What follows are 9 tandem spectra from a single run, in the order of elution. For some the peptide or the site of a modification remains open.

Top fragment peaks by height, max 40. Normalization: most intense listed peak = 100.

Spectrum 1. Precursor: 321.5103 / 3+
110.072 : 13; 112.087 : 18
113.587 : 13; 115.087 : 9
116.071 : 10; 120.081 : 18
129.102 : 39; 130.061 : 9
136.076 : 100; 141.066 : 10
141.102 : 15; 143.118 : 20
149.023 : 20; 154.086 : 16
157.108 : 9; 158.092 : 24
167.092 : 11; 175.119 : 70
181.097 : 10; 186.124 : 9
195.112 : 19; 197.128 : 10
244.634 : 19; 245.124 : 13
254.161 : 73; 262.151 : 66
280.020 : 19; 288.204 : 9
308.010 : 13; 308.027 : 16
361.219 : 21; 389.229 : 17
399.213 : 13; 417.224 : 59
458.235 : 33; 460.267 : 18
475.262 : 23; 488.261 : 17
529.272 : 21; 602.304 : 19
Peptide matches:
* RPYANVSR (very high)
Order not fixed by the main ion series: R1-P2
Peak annotations:
110.072 : 13 ?; 112.087 : 18 imm(R-NH3)
113.587 : 13 ?; 115.087 : 9 ?
116.071 : 10 ?; 120.081 : 18 ?
129.102 : 39 ?; 130.061 : 9 ?
136.076 : 100 imm(Y); 141.066 : 10 ?
141.102 : 15 ?; 143.118 : 20 ?
149.023 : 20 ?; 154.086 : 16 ?
157.108 : 9 y1-H2O; 158.092 : 24 y1-NH3
167.092 : 11 ?; 175.119 : 70 y1
181.097 : 10 ?; 186.124 : 9 ?
195.112 : 19 ?; 197.128 : 10 ?
244.634 : 19 b4++; 245.124 : 13 y2-NH3
254.161 : 73 b2; 262.151 : 66 y2
280.020 : 19 ?; 288.204 : 9 ?
308.010 : 13 ?; 308.027 : 16 ?
361.219 : 21 y3; 389.229 : 17 a3
399.213 : 13 b3-H2O; 417.224 : 59 b3
458.235 : 33 y4-NH3; 460.267 : 18 a4
475.262 : 23 y4; 488.261 : 17 b4
529.272 : 21 y5-NH3; 602.304 : 19 b5

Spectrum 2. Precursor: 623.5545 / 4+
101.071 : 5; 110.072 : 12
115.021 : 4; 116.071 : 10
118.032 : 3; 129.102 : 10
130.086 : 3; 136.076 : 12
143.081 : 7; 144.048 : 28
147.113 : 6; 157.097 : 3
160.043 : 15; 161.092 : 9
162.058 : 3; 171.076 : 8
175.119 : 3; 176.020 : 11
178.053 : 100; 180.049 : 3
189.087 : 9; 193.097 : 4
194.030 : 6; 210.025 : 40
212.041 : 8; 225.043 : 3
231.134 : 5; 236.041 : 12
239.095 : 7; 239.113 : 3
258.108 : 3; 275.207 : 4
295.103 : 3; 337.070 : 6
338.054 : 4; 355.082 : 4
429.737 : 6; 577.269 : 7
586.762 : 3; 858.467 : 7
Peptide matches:
* STSTASSGRPLENNSGSPSAAAADKK (low)
Peak annotations:
101.071 : 5 ?; 110.072 : 12 ?
115.021 : 4 ?; 116.071 : 10 ?
118.032 : 3 ?; 129.102 : 10 y1-H2O
130.086 : 3 y1-NH3; 136.076 : 12 ?
143.081 : 7 ?; 144.048 : 28 ?
147.113 : 6 y1; 157.097 : 3 ?
160.043 : 15 ?; 161.092 : 9 a2
162.058 : 3 ?; 171.076 : 8 b2-H2O
175.119 : 3 ?; 176.020 : 11 ?
178.053 : 100 ?; 180.049 : 3 ?
189.087 : 9 b2; 193.097 : 4 ?
194.030 : 6 ?; 210.025 : 40 ?
212.041 : 8 ?; 225.043 : 3 ?
231.134 : 5 ?; 236.041 : 12 ?
239.095 : 7 ?; 239.113 : 3 ?
258.108 : 3 b3-H2O; 275.207 : 4 y2
295.103 : 3 ?; 337.070 : 6 ?
338.054 : 4 ?; 355.082 : 4 ?
429.737 : 6 y9++; 577.269 : 7 ?
586.762 : 3 ?; 858.467 : 7 y9

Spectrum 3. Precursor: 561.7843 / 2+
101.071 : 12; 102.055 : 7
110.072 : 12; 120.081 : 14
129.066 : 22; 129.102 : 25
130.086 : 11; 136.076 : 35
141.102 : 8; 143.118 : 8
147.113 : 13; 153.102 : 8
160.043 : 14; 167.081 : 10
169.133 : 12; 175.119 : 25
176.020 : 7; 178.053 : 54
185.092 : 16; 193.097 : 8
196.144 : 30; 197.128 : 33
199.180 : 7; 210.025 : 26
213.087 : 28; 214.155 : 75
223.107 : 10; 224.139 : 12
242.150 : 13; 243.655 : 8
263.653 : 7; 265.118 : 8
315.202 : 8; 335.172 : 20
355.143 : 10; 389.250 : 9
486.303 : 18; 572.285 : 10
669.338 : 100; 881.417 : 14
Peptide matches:
* QIPDPPC(cam)PAK (very high)
Order not fixed by the main ion series: Q1-I2, P3-D4, P6-C7, P8-A9
Peak annotations:
101.071 : 12 a1; 102.055 : 7 ?
110.072 : 12 ?; 120.081 : 14 ?
129.066 : 22 ?; 129.102 : 25 y1-H2O
130.086 : 11 y1-NH3; 136.076 : 35 ?
141.102 : 8 ?; 143.118 : 8 ?
147.113 : 13 y1; 153.102 : 8 ?
160.043 : 14 ?; 167.081 : 10 ?
169.133 : 12 ?; 175.119 : 25 ?
176.020 : 7 ?; 178.053 : 54 ?
185.092 : 16 ?; 193.097 : 8 ?
196.144 : 30 ?; 197.128 : 33 ?
199.180 : 7 ?; 210.025 : 26 ?
213.087 : 28 ?; 214.155 : 75 a2
223.107 : 10 ?; 224.139 : 12 b2-H2O
242.150 : 13 b2; 243.655 : 8 ?
263.653 : 7 ?; 265.118 : 8 ?
315.202 : 8 y3; 335.172 : 20 y6++
355.143 : 10 int. PPC(cam); 389.250 : 9 ?
486.303 : 18 ?; 572.285 : 10 y5
669.338 : 100 y6; 881.417 : 14 y8

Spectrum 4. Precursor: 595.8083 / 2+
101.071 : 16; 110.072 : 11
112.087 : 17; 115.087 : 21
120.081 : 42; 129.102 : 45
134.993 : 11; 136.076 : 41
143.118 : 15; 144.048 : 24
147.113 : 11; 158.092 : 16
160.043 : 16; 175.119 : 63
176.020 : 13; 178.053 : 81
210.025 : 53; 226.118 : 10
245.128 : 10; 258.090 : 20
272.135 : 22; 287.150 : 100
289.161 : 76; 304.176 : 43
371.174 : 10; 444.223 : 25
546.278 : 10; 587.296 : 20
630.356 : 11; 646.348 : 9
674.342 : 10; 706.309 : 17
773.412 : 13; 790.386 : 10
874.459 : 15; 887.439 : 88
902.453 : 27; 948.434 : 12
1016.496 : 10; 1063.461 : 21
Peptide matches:
* FRPC(cam)IVENR (very high)
Order not fixed by the main ion series: F1-R2
Peak annotations:
101.071 : 16 ?; 110.072 : 11 ?
112.087 : 17 imm(R-NH3); 115.087 : 21 ?
120.081 : 42 imm(F); 129.102 : 45 ?
134.993 : 11 ?; 136.076 : 41 ?
143.118 : 15 ?; 144.048 : 24 ?
147.113 : 11 ?; 158.092 : 16 y1-NH3
160.043 : 16 ?; 175.119 : 63 y1
176.020 : 13 ?; 178.053 : 81 ?
210.025 : 53 ?; 226.118 : 10 ?
245.128 : 10 ?; 258.090 : 20 int. PC(cam)
272.135 : 22 y2-NH3; 287.150 : 100 b2-NH3
289.161 : 76 y2; 304.176 : 43 b2
371.174 : 10 int. PC(cam)I; 444.223 : 25 y7++
546.278 : 10 ?; 587.296 : 20 parent-NH3++
630.356 : 11 y5; 646.348 : 9 a5
674.342 : 10 b5; 706.309 : 17 ?
773.412 : 13 b6; 790.386 : 10 y6
874.459 : 15 a7; 887.439 : 88 y7
902.453 : 27 b7; 948.434 : 12 ?
1016.496 : 10 b8; 1063.461 : 21 ?
Further peaks fit a co-eluting peptide: KDEIC(cam)GAGWR [z=2] - y5 546.278 | y6 706.309 | y8 948.434 | y9 1063.461

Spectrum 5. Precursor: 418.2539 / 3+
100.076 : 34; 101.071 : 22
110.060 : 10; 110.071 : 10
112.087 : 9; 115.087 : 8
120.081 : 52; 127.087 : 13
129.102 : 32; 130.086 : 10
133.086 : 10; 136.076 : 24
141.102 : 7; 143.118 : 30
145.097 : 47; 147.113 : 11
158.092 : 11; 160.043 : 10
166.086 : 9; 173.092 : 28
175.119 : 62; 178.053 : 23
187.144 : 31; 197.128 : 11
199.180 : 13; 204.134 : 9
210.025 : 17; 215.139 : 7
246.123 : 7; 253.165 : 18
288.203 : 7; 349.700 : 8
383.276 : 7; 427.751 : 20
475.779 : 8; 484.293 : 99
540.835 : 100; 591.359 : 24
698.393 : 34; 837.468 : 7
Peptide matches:
* ATIIRPNQALR (very high)
Order not fixed by the main ion series: P6-A9
Peak annotations:
100.076 : 34 ?; 101.071 : 22 imm(Q)
110.060 : 10 ?; 110.071 : 10 ?
112.087 : 9 imm(R-NH3); 115.087 : 8 ?
120.081 : 52 ?; 127.087 : 13 ?
129.102 : 32 ?; 130.086 : 10 ?
133.086 : 10 ?; 136.076 : 24 ?
141.102 : 7 ?; 143.118 : 30 ?
145.097 : 47 a2; 147.113 : 11 ?
158.092 : 11 y1-NH3; 160.043 : 10 ?
166.086 : 9 ?; 173.092 : 28 b2
175.119 : 62 y1; 178.053 : 23 ?
187.144 : 31 int. TI-CO; 197.128 : 11 int. TI-H2O
199.180 : 13 ?; 204.134 : 9 ?
210.025 : 17 ?; 215.139 : 7 int. TI
246.123 : 7 ?; 253.165 : 18 ?
288.203 : 7 y2; 349.700 : 8 y6++
383.276 : 7 int. IIR; 427.751 : 20 y7++
475.779 : 8 y8-NH3++; 484.293 : 99 y8++
540.835 : 100 y9++; 591.359 : 24 y10++
698.393 : 34 y6; 837.468 : 7 y7-NH3

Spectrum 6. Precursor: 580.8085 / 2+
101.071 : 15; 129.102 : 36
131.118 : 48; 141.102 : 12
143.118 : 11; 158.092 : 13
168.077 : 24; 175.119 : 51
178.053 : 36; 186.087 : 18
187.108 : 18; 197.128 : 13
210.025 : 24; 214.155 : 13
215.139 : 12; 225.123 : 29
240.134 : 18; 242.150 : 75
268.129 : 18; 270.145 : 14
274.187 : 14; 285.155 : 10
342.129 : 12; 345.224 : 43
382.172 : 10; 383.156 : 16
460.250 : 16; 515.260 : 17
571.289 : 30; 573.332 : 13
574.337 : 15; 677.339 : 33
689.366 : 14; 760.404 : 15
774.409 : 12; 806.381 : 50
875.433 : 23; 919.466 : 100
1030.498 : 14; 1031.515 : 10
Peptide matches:
* IQIETQC(cam)LR (very high)
Order not fixed by the main ion series: I1-Q2, T5-L8
Peak annotations:
101.071 : 15 imm(Q); 129.102 : 36 ?
131.118 : 48 ?; 141.102 : 12 ?
143.118 : 11 ?; 158.092 : 13 y1-NH3
168.077 : 24 ?; 175.119 : 51 y1
178.053 : 36 ?; 186.087 : 18 ?
187.108 : 18 ?; 197.128 : 13 ?
210.025 : 24 ?; 214.155 : 13 a2
215.139 : 12 ?; 225.123 : 29 b2-NH3
240.134 : 18 ?; 242.150 : 75 b2
268.129 : 18 ?; 270.145 : 14 ?
274.187 : 14 ?; 285.155 : 10 ?
342.129 : 12 ?; 345.224 : 43 ?
382.172 : 10 ?; 383.156 : 16 ?
460.250 : 16 ?; 515.260 : 17 y8-H2O++
571.289 : 30 ?; 573.332 : 13 ?
574.337 : 15 ?; 677.339 : 33 y5
689.366 : 14 ?; 760.404 : 15 ?
774.409 : 12 ?; 806.381 : 50 y6
875.433 : 23 ?; 919.466 : 100 y7
1030.498 : 14 y8-NH3; 1031.515 : 10 ?

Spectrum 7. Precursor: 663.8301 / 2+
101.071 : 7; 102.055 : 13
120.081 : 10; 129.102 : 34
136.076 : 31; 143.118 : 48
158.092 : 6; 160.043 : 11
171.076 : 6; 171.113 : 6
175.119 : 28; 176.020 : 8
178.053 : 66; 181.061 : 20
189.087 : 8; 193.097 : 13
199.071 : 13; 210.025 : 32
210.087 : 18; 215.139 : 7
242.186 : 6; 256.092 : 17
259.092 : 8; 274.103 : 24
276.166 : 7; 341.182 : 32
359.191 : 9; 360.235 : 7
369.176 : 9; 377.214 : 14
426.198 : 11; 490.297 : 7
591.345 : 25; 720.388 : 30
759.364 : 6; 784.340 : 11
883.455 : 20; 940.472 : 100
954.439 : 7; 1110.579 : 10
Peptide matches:
* ESGIGYETITTR (very high)
Order not fixed by the main ion series: E1-S2
Peak annotations:
101.071 : 7 ?; 102.055 : 13 a1
120.081 : 10 ?; 129.102 : 34 ?
136.076 : 31 imm(Y); 143.118 : 48 int. GI-CO
158.092 : 6 y1-NH3; 160.043 : 11 ?
171.076 : 6 ?; 171.113 : 6 int. GI
175.119 : 28 y1; 176.020 : 8 ?
178.053 : 66 ?; 181.061 : 20 ?
189.087 : 8 a2; 193.097 : 13 ?
199.071 : 13 b2-H2O; 210.025 : 32 ?
210.087 : 18 ?; 215.139 : 7 int. TI
242.186 : 6 ?; 256.092 : 17 b3-H2O
259.092 : 8 ?; 274.103 : 24 b3
276.166 : 7 y2; 341.182 : 32 ?
359.191 : 9 ?; 360.235 : 7 ?
369.176 : 9 b4-H2O; 377.214 : 14 y3
426.198 : 11 b5-H2O; 490.297 : 7 y4
591.345 : 25 y5; 720.388 : 30 y6
759.364 : 6 ?; 784.340 : 11 ?
883.455 : 20 y7; 940.472 : 100 y8
954.439 : 7 ?; 1110.579 : 10 y10

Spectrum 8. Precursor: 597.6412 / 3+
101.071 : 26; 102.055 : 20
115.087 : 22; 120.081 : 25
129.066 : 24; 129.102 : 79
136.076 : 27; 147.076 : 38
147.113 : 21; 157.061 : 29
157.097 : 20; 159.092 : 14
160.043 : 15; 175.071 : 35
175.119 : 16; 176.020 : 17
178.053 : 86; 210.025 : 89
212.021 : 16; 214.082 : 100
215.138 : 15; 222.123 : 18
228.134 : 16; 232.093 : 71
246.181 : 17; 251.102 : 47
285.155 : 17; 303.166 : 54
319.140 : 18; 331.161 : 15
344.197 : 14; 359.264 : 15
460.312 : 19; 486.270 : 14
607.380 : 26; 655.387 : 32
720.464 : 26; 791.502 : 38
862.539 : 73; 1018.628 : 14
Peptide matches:
* DYQWLIDTTGPVNIR (low)
Peak annotations:
101.071 : 26 imm(Q); 102.055 : 20 ?
115.087 : 22 ?; 120.081 : 25 ?
129.066 : 24 ?; 129.102 : 79 ?
136.076 : 27 imm(Y); 147.076 : 38 ?
147.113 : 21 ?; 157.061 : 29 ?
157.097 : 20 ?; 159.092 : 14 imm(W)
160.043 : 15 ?; 175.071 : 35 ?
175.119 : 16 y1; 176.020 : 17 ?
178.053 : 86 ?; 210.025 : 89 ?
212.021 : 16 ?; 214.082 : 100 ?
215.138 : 15 ?; 222.123 : 18 ?
228.134 : 16 ?; 232.093 : 71 ?
246.181 : 17 ?; 251.102 : 47 a2
285.155 : 17 ?; 303.166 : 54 ?
319.140 : 18 ?; 331.161 : 15 ?
344.197 : 14 ?; 359.264 : 15 ?
460.312 : 19 ?; 486.270 : 14 ?
607.380 : 26 ?; 655.387 : 32 y6
720.464 : 26 ?; 791.502 : 38 ?
862.539 : 73 ?; 1018.628 : 14 ?
Further peaks fit a co-eluting peptide: SSGVAAIFTLVK [z=2] - y1 147.113 | b2 175.071 | b3 232.093 | y2 246.181 | b4 331.161 | y3 359.264 | y4 460.312 | y5 607.380 | y6 720.464 | y7 791.502 | y8 862.539 | y10 1018.628

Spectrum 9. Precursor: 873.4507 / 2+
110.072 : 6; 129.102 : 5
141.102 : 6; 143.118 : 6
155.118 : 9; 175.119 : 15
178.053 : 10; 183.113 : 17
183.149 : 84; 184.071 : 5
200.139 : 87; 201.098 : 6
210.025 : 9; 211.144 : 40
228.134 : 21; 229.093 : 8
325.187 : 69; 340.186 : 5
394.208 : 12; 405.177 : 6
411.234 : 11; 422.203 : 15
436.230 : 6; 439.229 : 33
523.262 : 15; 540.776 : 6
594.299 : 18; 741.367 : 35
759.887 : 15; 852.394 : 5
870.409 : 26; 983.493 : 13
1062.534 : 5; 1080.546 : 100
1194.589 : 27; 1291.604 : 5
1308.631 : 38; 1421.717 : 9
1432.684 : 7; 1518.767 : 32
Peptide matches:
* NLPINNPIEFASNFR (very high)
Order not fixed by the main ion series: N1-L2, N13-F14
Peak annotations:
110.072 : 6 ?; 129.102 : 5 ?
141.102 : 6 ?; 143.118 : 6 ?
155.118 : 9 ?; 175.119 : 15 y1
178.053 : 10 ?; 183.113 : 17 ?
183.149 : 84 int. LP-CO; 184.071 : 5 ?
200.139 : 87 a2; 201.098 : 6 int. NN-CO
210.025 : 9 ?; 211.144 : 40 int. LP
228.134 : 21 b2; 229.093 : 8 int. NN
325.187 : 69 b3; 340.186 : 5 int. PIE
394.208 : 12 ?; 405.177 : 6 ?
411.234 : 11 ?; 422.203 : 15 ?
436.230 : 6 y3; 439.229 : 33 int. PINN
523.262 : 15 y4; 540.776 : 6 y9++
594.299 : 18 y5; 741.367 : 35 y6
759.887 : 15 y13++; 852.394 : 5 y7-H2O
870.409 : 26 y7; 983.493 : 13 y8
1062.534 : 5 y9-H2O; 1080.546 : 100 y9
1194.589 : 27 y10; 1291.604 : 5 y11-NH3
1308.631 : 38 y11; 1421.717 : 9 y12
1432.684 : 7 ?; 1518.767 : 32 y13

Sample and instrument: The analysed material came from Macrostomum lignano. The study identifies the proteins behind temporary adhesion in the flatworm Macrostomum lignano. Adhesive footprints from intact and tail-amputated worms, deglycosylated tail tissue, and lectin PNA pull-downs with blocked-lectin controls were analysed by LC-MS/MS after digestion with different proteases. Proteolysis: trypsin. The spectra come from Q Exactive, and fragmentation was by HCD.